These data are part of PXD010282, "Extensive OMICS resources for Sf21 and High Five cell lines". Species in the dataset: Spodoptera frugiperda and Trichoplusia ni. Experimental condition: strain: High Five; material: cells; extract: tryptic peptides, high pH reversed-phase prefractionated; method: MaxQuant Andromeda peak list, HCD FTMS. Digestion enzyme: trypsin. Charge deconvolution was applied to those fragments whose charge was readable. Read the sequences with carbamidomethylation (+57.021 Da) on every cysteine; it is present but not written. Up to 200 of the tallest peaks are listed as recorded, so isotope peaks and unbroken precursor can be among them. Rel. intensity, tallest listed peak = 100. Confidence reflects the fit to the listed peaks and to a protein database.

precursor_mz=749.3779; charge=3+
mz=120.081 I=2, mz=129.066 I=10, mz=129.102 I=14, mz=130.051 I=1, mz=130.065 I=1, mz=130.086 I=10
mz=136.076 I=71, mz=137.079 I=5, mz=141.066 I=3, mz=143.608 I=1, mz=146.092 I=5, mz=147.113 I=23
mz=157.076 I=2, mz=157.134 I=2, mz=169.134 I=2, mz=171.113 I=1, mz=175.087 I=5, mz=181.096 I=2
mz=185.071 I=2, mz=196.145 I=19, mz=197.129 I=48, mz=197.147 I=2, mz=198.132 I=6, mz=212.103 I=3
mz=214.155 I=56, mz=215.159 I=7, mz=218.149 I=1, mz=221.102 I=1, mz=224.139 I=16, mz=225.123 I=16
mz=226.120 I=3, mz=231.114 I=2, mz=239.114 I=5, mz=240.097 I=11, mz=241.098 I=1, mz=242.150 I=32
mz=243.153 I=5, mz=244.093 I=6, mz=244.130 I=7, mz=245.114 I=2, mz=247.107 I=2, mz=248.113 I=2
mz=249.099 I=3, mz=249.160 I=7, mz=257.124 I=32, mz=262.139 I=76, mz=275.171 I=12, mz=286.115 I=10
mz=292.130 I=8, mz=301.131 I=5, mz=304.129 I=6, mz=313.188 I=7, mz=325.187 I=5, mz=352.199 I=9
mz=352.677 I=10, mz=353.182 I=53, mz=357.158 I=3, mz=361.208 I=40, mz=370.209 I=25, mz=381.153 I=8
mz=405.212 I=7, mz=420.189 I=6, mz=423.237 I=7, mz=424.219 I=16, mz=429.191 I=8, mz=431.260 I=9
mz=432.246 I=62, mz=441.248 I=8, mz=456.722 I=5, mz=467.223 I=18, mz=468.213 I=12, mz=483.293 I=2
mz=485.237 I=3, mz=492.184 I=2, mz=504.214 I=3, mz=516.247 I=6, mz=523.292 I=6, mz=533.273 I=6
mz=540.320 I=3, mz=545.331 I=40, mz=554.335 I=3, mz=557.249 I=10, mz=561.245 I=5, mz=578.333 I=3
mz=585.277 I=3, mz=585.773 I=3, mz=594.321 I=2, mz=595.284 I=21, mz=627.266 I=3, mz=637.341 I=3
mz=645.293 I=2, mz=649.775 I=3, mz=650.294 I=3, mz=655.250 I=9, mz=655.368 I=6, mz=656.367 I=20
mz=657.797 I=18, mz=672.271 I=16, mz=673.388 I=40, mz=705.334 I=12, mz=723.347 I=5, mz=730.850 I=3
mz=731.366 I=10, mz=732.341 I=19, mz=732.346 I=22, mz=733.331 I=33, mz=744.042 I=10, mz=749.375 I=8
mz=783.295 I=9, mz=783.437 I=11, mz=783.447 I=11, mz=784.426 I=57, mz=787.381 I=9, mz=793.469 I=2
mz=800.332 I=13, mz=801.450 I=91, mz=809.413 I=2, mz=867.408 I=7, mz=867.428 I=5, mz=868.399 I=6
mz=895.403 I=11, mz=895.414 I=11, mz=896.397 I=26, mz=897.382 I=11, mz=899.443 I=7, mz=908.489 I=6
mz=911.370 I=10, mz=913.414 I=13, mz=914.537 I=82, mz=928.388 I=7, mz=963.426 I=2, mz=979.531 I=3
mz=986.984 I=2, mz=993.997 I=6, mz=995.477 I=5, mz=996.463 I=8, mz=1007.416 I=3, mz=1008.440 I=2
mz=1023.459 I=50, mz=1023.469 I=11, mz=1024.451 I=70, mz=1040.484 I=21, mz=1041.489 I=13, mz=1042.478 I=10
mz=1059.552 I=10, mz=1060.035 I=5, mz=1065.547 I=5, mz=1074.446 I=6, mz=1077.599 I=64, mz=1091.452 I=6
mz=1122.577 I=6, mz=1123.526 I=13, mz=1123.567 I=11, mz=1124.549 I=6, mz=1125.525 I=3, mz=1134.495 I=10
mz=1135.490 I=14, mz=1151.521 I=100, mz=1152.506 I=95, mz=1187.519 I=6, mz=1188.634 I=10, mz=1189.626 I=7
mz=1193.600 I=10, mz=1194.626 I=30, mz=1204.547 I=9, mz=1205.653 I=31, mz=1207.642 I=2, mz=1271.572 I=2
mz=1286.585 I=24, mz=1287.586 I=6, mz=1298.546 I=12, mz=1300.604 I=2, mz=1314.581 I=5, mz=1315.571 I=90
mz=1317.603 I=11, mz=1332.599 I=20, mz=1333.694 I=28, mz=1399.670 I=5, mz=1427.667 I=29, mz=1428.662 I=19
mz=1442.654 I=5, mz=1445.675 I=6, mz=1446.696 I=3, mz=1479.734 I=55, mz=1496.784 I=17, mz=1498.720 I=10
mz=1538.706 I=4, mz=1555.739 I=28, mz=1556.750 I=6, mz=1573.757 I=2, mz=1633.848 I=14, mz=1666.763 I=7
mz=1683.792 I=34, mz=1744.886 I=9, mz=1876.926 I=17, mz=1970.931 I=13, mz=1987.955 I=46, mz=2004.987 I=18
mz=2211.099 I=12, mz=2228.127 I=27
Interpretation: QLQDQHYQQYIQQLAVDK (confidence 0.99)
Elemental formula: C99H152N28O32; Monoisotopic mass: 2245.1127 Da; Precursor error: -0.4 ppm; Intensity explained: 70%; Backbone bonds with an ion: 17 of 17; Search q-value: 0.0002; Protein match: Golgi resident protein GCP60 isoform X1 (LOC113496039, A0A7E5VRJ0); Location: 214-231; Organism: Trichoplusia ni; Neutral mass: 2245.112 Da; Residues the ladder does not order: none
Assigned peaks: y1-H2O = 129.10 | y1-NH3 = 130.09 | imm. Y = 136.08 | imm. Y M+1 = 137.08 | y1 = 147.11 | int(AV) = 171.11 | a2 = 214.16 | a2 M+1 = 215.16 | b2-H2O = 224.14 | b2-NH3 = 225.12 | b2 = 242.15 | b2 M+1 = 243.15 | int(QD) = 244.09 | y2-H2O = 244.13 | y2-NH3 = 245.11 | int(QQ) = 257.12 | y2 = 262.14 | int(YQ) = 292.13 | int(HY) = 301.13 | int(QLA) = 313.19 | b3-H2O = 352.20 | b3-NH3 = 353.18 | y3 = 361.21 | b3 = 370.21 | int(DQH) = 381.15 | int(QYI) = 405.21 | int(YQQ) = 420.19 | int(QHY) = 429.19 | y4 = 432.25 | int(QQLA) = 441.25 | b4-H2O = 467.22 | b4-NH3 = 468.21 | int(IQQL) = 483.29 | b4 = 485.24 | int(QQYI) = 533.27 | y5 = 545.33 | int(QHYQ) = 557.25 | b9^2 = 585.28 | y10-H2O^2 = 594.32 | b5-H2O = 595.28 | y6-H2O = 655.37 | y6-NH3 = 656.37 | b10-H2O^2 = 657.80 | y6 = 673.39 | b11^2 = 723.35 | b6-H2O = 732.34 | b6-NH3 = 733.33 | precursor^3 = 749.38 | y7-H2O = 783.44 | y7-NH3 = 784.43 | b12^2 = 787.38 | y7 = 801.45 | b7-H2O = 895.40 | b7-NH3 = 896.40 | b14-NH3^2 = 899.44 | b7 = 913.41 | y8 = 914.54 | y16-H2O^2 = 994.00 | b8-H2O = 1023.47 | b8-NH3 = 1024.45 | y17^2 = 1059.55 | y9 = 1077.60 | precursor^2 = 1123.57 | b9-H2O = 1151.52 | b9-NH3 = 1152.51 | y10-NH3 = 1188.63 | y10 = 1205.65 | b10-H2O = 1314.58 | b10-NH3 = 1315.57 | b10 = 1332.60 | y11 = 1333.69 | b11-H2O = 1427.67 | b11-H2O M+1 = 1428.66 | b11 = 1445.68 | y12-NH3 = 1479.73 | y12 = 1496.78 | b12-H2O = 1555.74 | b12-H2O M+1 = 1556.75 | b12 = 1573.76 | y13 = 1633.85 | b13-H2O = 1683.79 | y14-NH3 = 1744.89 | y15 = 1876.93 | y16-NH3 = 1987.96 | y16 = 2004.99